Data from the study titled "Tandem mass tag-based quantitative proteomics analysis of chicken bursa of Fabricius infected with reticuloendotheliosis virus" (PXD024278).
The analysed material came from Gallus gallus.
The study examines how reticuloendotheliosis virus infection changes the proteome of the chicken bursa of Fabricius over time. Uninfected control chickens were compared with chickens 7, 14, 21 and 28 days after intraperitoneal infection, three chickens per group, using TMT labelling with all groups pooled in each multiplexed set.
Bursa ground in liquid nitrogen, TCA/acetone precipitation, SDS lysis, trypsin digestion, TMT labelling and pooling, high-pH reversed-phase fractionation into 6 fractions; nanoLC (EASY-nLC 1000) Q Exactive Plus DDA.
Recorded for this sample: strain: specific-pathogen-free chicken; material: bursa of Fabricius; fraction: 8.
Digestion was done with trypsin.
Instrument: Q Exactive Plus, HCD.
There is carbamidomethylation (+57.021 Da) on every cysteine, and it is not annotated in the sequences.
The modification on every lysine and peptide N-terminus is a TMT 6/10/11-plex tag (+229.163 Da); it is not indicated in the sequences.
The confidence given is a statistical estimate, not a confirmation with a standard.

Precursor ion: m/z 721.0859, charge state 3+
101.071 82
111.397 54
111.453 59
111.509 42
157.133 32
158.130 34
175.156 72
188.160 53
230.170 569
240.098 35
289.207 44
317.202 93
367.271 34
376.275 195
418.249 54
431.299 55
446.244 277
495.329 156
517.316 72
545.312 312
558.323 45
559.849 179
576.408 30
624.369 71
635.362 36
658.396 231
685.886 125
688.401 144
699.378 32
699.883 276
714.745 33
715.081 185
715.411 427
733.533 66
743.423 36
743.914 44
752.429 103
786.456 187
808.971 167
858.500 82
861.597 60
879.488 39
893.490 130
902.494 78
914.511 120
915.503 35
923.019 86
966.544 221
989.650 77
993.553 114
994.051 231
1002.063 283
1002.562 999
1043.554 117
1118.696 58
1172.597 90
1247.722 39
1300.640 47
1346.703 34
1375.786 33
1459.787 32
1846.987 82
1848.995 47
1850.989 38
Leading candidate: SEVLQQEEQQKK - 99%
Theoretical neutral mass: 2160.2359 Da; Share of listed intensity explained: 59%; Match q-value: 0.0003
Fragment assignments: 230.170 is tag ion, 715.411 is p-NH3 3+, 545.312 is b3, 446.244 is b2, 658.396 is b4, 376.275 is y1, 786.456 is b5, 715.081 is p-H2O 3+, 559.849 is y5 2+, 808.971 is y9 2+, 495.329 is y4 2+, 688.401 is y7 2+, 893.490 is b11 2+, 914.511 is b6, 1043.554 is b7, 752.429 is y8 2+, 317.202 is b1, 1172.597 is b8, 923.019 is y11 2+, 101.071 is Q immonium, 858.500 is y10 2+, 989.650 is y4, 517.316 is a3, 624.369 is y6 2+, 733.533 is y2, 861.597 is y3, 1118.696 is y5, 431.299 is y3 2+, 418.249 is a2, 289.207 is a1, 743.914 is y8-NH3 2+, 743.423 is y8-H2O 2+, 367.271 is y2 2+, 1375.786 is y7